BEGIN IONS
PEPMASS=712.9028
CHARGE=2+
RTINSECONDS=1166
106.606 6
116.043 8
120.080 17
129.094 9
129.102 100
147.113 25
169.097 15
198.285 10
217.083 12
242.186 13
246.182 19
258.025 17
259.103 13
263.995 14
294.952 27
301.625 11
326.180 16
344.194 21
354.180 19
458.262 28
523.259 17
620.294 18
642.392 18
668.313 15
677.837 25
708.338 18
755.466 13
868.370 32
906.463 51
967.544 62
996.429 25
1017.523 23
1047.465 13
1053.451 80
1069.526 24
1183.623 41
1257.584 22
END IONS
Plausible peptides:
#1 KITDPDLPVAEVK (prob. 99%)
Mods: none; Calculated monoisotopic mass: 1423.7922 Da; Error: -0.8 ppm; Explained intensity: 34%; Cleavages seen: 5 of 12; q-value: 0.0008; Order not fixed by the main ion series: K1-I2, T3-D4, P5-D6, L7-E11
Fragment annotation: [(129.102, "y1-H2O"), (147.113, "y1"), (242.186, "b2"), (246.182, "y2"), (458.262, "b4"), (755.466, "y7"), (967.544, "y9"), (1183.623, "y11")]

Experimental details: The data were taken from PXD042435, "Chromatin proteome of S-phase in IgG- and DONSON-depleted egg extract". Sampled organism(s): Xenopus laevis. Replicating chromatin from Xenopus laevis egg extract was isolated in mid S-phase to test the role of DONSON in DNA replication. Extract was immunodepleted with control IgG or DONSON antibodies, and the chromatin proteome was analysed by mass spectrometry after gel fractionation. Conditions of this sample: material: egg extract replicating chromatin; fraction: band 02. Protein digestion was performed with trypsin. Tandem mass spectra were obtained on Orbitrap Fusion Lumos.